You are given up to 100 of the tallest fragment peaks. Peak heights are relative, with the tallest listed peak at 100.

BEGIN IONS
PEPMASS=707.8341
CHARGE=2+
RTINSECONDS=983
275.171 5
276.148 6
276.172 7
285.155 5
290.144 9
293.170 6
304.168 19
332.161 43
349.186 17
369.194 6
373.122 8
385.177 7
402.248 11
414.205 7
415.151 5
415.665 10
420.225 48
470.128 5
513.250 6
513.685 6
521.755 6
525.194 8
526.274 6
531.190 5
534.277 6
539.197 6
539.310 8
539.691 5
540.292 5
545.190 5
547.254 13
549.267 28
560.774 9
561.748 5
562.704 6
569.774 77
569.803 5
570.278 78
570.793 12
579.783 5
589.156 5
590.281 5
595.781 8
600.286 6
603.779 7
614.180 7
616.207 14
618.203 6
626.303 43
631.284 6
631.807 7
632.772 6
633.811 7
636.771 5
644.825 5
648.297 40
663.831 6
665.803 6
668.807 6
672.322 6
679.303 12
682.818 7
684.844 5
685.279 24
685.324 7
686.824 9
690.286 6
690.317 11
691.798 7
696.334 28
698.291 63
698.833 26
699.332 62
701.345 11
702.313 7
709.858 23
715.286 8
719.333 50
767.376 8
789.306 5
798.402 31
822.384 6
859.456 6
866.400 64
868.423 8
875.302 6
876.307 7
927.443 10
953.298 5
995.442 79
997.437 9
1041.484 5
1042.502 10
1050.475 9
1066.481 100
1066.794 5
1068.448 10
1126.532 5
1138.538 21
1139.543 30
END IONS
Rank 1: YK[Carbamidomethyl]AEFATQEDR
Match confidence: 0.75
Alternatives: anything else (0.25)
Observed mass: 1413.654 Da
Fragment matches:
y2 290.14
y4 547.25
y5 648.30
y6 719.33
y7 866.40
y8 995.44
y9 1066.48
y10++ 626.30
b2 349.19
b3 420.23
b4 549.27
b5 696.33
b6 767.38
b7 868.42
y6-NH3 702.31
b2-NH3 332.16
b5-NH3 679.30
prec-H2O++ 698.83

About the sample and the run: The biological material was derived from Adineta vaga. Recorded for this sample: material: whole animal soluble protein extract. The peptides result from digestion with trypsin. The mass spectrometer used for acquisition was timsTOF Pro.